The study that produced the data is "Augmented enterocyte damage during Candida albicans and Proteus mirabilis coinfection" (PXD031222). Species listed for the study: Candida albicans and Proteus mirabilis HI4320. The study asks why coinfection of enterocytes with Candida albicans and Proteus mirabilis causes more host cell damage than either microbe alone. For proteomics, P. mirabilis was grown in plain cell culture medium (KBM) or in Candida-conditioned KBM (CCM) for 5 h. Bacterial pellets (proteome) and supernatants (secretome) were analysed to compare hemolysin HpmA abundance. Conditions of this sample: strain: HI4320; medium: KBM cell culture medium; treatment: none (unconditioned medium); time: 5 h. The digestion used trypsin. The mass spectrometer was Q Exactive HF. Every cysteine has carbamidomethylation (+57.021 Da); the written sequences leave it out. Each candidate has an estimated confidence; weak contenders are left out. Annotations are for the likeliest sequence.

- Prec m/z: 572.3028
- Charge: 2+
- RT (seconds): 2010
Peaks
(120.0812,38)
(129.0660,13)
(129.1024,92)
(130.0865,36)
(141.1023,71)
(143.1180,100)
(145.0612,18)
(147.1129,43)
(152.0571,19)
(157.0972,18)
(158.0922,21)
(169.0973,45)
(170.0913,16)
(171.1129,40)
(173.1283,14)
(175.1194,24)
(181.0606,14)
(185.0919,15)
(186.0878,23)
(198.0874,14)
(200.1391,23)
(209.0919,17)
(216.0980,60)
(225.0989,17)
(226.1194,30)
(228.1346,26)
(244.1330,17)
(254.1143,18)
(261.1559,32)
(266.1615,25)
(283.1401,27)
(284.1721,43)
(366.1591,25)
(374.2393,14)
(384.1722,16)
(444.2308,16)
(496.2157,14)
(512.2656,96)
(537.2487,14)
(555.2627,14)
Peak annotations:
147.1129 y1
284.1721 y2
512.2656 y4
171.1129 b2
129.1024 y1-H2O
130.0865 y1-NH3
266.1615 y2-H2O
143.1180 a2
198.0874 int(SGA-H2O)
216.0980 int(SGA)
366.1591 int(PMH)
120.0812 Imm-F
Best hit: AVSGAFVPMHK, 90%
PTMs: none | Molecular formula: C52H82N14O13S | Matched intensity: 50% | Bonds covered: 4 of 10 | Precursor neutral mass: 1142.591 Da